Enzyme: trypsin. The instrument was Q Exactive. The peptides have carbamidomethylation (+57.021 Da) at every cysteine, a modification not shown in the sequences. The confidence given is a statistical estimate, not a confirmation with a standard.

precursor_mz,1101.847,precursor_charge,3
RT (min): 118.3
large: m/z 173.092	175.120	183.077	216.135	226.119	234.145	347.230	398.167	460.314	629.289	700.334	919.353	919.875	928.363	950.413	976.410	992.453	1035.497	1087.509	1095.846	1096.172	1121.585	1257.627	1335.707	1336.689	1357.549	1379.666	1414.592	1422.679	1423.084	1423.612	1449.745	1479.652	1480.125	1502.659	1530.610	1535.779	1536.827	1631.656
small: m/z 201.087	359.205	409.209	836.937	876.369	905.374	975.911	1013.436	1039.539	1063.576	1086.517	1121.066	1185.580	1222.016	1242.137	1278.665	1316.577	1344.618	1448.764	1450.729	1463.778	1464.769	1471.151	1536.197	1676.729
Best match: EAEGCDCLQGFQITHSLGGGTGSGMGTLLISK plus a sodium ion in place of a proton (+21.982 Da), site not determined
Probability: 40%
Observed mass: 3302.519 Da
Identified fragments:
234.15	y2
347.23	y3
460.31	y4
1063.58	y11
1278.67	y14
1335.71	y15
1448.76	y16
836.94	y18(2+)
201.09	b2
1530.61	b13
1631.66	b14
928.36	b16(2+)
1013.44	b18(2+)
216.14	y2-18
183.08	b2-18
919.35	b16-18(2+)
919.88	b16-17(2+)
975.91	b17-18(2+)
976.41	b17-17(2+)
1357.55	b27-17(2+)
173.09	a2
1095.85	prec-18(3+)
1096.17	prec-17(3+)